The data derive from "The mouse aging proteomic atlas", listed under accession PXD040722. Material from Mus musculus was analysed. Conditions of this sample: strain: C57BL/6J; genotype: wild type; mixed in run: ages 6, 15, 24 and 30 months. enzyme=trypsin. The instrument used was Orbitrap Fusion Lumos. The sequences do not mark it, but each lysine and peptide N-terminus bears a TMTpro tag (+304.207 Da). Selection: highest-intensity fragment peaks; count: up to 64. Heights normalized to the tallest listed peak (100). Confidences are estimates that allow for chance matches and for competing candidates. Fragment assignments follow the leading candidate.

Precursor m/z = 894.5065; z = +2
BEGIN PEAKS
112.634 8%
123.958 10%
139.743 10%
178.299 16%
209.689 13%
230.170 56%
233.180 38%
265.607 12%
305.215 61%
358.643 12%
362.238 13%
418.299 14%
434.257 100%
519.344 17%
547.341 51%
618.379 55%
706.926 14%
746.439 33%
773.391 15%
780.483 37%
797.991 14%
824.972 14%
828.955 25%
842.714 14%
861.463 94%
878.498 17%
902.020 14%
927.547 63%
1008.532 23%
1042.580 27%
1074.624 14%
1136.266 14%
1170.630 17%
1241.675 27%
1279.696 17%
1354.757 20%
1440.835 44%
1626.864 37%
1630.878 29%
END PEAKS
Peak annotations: 305.215 [whole tag]; 434.257 [b1]; 519.344 [a2]; 547.341 [b2]; 618.379 [b3]; 746.439 [b4]; 780.483 [y4]; 828.955 [b9^2]; 861.463 [b5]; 927.547 [y5]; 1008.532 [b6]; 1042.580 [y6]; 1170.630 [y7]; 1241.675 [y8]; 1354.757 [y9]; 1440.835 [b7]
Peptide call: EIAQDFKTDL
Confidence: firm, 99%
Modified residues: only the fixed ones
Precursor error: +1.3 ppm
Backbone bonds with an ion: 8 of 9
Termini: one end was not made by the enzyme